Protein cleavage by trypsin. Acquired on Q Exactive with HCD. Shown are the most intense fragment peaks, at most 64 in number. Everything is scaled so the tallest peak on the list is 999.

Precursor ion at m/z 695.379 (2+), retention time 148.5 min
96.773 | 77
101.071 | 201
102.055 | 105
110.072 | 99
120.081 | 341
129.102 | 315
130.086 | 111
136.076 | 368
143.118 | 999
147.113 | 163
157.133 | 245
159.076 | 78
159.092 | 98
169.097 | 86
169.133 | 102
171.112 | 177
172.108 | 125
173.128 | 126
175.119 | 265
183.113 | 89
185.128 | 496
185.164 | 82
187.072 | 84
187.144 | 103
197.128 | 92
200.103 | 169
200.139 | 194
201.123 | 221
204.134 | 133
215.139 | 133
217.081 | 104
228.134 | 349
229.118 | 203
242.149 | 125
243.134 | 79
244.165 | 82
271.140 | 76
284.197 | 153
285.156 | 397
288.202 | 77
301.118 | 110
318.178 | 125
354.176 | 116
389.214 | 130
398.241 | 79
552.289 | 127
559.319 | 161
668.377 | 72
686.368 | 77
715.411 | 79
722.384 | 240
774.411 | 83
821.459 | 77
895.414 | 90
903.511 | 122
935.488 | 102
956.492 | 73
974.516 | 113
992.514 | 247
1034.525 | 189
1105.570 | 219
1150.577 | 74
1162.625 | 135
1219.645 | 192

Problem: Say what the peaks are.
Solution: 147.113: y1+, 318.178: y3+, 389.214: y4+, 559.319: y6+, 722.384: y7+, 821.459: y8+, 935.488: y9+, 992.514: y10+, 1162.625: y12+, 1219.645: y13+, 171.112: b1+, 228.134: b2+, 285.156: b3+, 398.241: b4+, 668.377: b7+, 129.102: y1-H2O+, 130.086: y1-NH3+, 143.118: a1+, 200.139: a2+, 686.368: p-H2O++, 157.133: int. LA-CO, 185.128: int. LA, 242.149: int. GLA, 271.140: int. GNV, 136.076: immonium Y

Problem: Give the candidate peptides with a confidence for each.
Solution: [+57.0215]-LGGLGNVYGLAGNK
Assignment confidence: 85%

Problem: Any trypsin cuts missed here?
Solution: No site was missed.

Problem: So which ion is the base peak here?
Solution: The annotation at m/z 143.118 is a1+, which stands for the first residue (L), charge 1+, minus CO.

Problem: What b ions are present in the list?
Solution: b1, b2, b3, b4 and b7.

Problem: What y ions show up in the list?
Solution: y1, y3, y4, y6, y7, y8, y9, y10, y12 and y13.